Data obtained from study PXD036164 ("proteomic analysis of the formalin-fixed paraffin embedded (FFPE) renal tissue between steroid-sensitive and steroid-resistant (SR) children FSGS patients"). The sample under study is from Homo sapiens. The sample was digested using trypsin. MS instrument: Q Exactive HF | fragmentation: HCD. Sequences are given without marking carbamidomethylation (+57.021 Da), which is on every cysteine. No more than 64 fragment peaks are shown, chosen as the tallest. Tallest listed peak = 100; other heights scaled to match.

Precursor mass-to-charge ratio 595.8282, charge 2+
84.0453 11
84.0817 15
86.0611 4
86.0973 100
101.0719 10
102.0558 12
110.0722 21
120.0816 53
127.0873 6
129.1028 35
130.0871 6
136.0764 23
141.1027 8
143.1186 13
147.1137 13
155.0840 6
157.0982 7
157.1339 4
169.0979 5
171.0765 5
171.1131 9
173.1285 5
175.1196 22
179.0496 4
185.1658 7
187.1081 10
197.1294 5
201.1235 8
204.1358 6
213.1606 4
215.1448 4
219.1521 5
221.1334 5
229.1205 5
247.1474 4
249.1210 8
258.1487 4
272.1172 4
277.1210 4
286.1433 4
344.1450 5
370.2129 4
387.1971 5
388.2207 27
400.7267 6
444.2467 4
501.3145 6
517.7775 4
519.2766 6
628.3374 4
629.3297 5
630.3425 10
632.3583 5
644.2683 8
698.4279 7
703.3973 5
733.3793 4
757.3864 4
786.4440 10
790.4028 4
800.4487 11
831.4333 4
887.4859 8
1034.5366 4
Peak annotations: 86.0973 -> imm(L/I), 120.0816 -> imm(F), 129.1028 -> a2, 388.2207 -> y4, 84.0817 -> imm(K-NH3), 147.1137 -> y1, 102.0558 -> imm(E), 84.0453 -> imm(E-H2O), 630.3425 -> y6, 187.1081 -> y2-NH3, 786.4440 -> y7, 887.4859 -> y8, 157.0982 -> b2, 130.0871 -> y1-NH3, 204.1358 -> y2, 387.1971 -> b4-H2O, 219.1521 -> int. VF-CO, 370.2129 -> y4-H2O, 444.2467 -> y8++, 247.1474 -> int. VF, 517.7775 -> y9++, 286.1433 -> int. K[Formyl]E, 1034.5366 -> y9
Best candidate: GVFTK[Formyl]ELPSGK
Est. probability: 90%
Mods: formylation on K5 | Formula: C54H87N13O17 | Monoisotopic mass: 1189.6343 Da | Explained intensity: 56% | Bond coverage: 7 of 10 | Species: Homo sapiens | Precursor neutral mass: 1189.642 Da | Order not fixed by the main ion series: G1-V2, E6-L7, P8-S9